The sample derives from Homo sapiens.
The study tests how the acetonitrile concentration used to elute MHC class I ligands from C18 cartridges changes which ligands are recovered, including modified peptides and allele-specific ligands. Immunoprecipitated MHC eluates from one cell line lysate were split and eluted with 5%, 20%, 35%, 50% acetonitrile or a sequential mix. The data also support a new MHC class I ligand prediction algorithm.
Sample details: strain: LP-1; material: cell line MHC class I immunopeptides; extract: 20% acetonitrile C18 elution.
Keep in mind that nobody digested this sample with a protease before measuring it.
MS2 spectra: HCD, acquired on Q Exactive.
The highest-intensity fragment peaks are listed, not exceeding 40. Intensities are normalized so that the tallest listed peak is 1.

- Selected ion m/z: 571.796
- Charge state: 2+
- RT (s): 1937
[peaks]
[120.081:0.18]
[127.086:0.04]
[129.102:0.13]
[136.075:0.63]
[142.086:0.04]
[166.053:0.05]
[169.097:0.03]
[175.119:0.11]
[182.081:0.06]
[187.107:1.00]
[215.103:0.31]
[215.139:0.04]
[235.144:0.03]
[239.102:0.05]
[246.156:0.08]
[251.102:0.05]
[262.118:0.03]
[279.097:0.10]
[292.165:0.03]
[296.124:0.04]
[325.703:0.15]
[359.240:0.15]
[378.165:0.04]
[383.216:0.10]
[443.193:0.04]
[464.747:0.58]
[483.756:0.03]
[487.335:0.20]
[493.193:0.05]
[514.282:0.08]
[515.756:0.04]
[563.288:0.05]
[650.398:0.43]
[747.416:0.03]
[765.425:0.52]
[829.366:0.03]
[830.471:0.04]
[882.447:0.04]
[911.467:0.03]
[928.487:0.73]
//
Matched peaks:
| m/z | ion |
|---|---|
| 136.08 | immonium Y |
| 175.12 | y1 |
| 187.11 | a2 |
| 215.10 | b2 |
| 246.16 | y2 |
| 251.10 | YD-CO internal |
| 279.10 | YD internal |
| 292.17 | YK internal |
| 325.70 | y5(2+) |
| 359.24 | y3 |
| 378.17 | b3 |
| 383.22 | y6(2+) |
| 464.75 | y7(2+) |
| 487.34 | y4 |
| 493.19 | b4 |
| 514.28 | y8(2+) |
| 650.40 | y5 |
| 747.42 | y6-H2O |
| 765.43 | y6 |
| 911.47 | y7-NH3 |
| 928.49 | y7 |
Potential peptides:
#1 DVYDYKIAR [very high, 99%]
Modifications: none | Calculated mass: 1141.5768 Da | Bond coverage: 8 of 8 | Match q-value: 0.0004 | Source protein: RNA polymerase II-associated factor 1 homolog (PAF1, Q8N7H5) | Location: 285-293 | Observed mass: 1141.577 Da